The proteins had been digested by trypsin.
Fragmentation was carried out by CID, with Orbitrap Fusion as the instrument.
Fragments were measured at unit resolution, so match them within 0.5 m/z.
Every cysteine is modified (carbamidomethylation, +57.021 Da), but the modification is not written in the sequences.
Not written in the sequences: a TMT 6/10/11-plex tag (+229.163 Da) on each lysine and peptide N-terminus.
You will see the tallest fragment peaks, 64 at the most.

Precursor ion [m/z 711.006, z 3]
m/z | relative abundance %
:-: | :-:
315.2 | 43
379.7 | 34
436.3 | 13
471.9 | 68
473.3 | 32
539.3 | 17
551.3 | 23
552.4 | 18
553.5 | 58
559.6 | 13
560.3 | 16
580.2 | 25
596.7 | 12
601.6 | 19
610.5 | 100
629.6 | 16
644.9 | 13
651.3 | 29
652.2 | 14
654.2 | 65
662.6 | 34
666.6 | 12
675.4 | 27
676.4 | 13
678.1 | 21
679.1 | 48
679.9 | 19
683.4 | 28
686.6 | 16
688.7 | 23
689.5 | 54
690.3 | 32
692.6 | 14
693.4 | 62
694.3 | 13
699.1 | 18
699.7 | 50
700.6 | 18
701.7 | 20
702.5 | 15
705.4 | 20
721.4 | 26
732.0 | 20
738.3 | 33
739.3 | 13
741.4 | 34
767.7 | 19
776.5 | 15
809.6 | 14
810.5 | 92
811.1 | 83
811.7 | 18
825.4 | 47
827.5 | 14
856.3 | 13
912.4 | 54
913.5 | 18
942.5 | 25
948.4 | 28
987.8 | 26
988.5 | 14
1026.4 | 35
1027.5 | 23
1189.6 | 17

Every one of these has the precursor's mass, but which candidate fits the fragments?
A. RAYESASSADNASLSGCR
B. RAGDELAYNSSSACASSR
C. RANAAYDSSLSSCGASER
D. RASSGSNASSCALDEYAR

RAGDELAYNSSSACASSR (B).

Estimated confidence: 99%
What each peak is:
580.2: y5
651.3: y6
738.3: y7
825.4: y8
912.4: y9
1026.4: y10
1189.6: y11
809.6: y15^2
315.2: b4^2
379.7: b5^2
436.3: b6^2
942.5: b7
471.9: b7^2
553.5: b8^2
610.5: b9^2
654.2: b10^2
776.5: b13^2
856.3: b14^2
721.4: y7-NH3
644.9: b10-H2O^2
732.0: b12-H2O^2
705.4: parent-H2O^3
652.2: y6 M+1
739.3: y7 M+1
913.5: y9 M+1
1027.5: y10 M+1